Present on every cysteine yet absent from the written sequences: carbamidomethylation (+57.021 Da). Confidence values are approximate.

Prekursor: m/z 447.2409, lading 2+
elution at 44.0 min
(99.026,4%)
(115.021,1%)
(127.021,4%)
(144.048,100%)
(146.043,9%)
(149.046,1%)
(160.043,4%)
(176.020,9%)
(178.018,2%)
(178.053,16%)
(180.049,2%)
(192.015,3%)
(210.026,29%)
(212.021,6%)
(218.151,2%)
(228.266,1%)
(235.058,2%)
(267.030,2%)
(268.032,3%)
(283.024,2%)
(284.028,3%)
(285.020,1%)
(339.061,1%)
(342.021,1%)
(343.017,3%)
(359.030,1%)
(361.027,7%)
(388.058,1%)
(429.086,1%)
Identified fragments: none made
Peptide matches:
1) VNVEFTGK, 60%
Precursor neutral mass: 892.467 Da

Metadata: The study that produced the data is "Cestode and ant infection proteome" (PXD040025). The sample material stems from Temnothorax nylanderi. Enzymatic digestion was performed using trypsin. Acquisition details: instrument Q Exactive HF, fragmentation HCD.